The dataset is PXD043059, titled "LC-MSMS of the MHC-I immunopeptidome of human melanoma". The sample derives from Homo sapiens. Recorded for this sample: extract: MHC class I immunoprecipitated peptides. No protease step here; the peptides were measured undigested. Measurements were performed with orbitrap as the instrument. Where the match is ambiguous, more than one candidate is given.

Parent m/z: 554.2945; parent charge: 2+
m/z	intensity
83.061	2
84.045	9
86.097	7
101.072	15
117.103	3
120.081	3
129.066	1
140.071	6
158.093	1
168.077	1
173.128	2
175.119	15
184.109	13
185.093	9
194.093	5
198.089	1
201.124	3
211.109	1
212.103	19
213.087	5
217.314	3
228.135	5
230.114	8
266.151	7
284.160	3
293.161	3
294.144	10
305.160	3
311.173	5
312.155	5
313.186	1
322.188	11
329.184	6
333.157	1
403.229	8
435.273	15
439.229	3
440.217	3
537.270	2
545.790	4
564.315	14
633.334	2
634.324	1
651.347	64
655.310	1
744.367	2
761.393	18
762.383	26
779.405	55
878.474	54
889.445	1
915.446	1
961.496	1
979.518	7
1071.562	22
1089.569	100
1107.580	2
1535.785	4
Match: QTVQSELFR [0.99]
Molecular formula: C48H78N14O16; Error: +2.2 ppm; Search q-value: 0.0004; Protein match: Trafficking protein particle complex subunit 1 (TRAPPC1, Q9Y5R8); Observed mass: 1106.574 Da
Peak identities: imm. E-H2O (84.045), imm. L/I (86.097), a1 (101.072), imm. F (120.081), y1-NH3 (158.093), TV-CO internal (173.128), y1 (175.119), TV internal (201.124), b2-H2O (212.103), b2-NH3 (213.087), VQ internal (228.135), b2 (230.114), y2-NH3 (305.160), b3-H2O (311.173), b3-NH3 (312.155), y2 (322.188), b3 (329.184), y3 (435.273), b4-H2O (439.229), b4-NH3 (440.217), y4 (564.315), y5-H2O (633.334), y5-NH3 (634.324), y5 (651.347), b6-H2O (655.310), y6-H2O (761.393), y6-NH3 (762.383), y6 (779.405), y7 (878.474), y8 (979.518), p (1107.580)